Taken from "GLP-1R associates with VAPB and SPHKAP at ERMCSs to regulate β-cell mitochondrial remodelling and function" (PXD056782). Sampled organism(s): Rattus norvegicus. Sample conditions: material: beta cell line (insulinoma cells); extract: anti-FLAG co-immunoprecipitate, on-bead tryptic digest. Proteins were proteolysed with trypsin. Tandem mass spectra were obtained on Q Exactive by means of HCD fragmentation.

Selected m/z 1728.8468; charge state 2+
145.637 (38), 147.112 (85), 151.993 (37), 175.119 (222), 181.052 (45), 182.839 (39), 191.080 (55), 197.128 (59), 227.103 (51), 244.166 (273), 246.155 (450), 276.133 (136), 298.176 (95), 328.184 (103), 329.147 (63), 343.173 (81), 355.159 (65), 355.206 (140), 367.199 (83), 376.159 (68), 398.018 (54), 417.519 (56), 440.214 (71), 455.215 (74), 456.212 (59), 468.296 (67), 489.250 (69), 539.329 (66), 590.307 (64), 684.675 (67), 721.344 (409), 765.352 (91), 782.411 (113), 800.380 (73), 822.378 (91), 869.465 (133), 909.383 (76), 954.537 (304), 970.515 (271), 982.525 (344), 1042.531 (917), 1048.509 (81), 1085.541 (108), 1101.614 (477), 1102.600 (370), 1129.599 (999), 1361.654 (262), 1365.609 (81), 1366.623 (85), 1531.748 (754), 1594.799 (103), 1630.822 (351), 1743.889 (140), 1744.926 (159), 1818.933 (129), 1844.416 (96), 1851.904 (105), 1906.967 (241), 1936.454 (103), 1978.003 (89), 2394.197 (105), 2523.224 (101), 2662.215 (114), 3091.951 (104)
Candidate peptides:
1. FQSSAVMALQEASEAYLVGLFEDTNLCAIHAK (99%)
Chemical formula: C153H238N38O49S2 | Precursor error: +1.4 ppm | Bond coverage: 15 of 31 | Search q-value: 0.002 | Source protein: Histone H3 (H3c13, A6KLN8)
Peak identities:
ion	m/z
y1	147.112
b2	276.133
QEA internal	329.147
y3	355.206
y4	468.296
y5	539.329
b8	822.378
y8	869.465
y9	970.515
y10	1085.541
y12	1361.654
y14	1531.748
y15	1630.822
y16	1743.889
y17	1906.967
y18	1978.003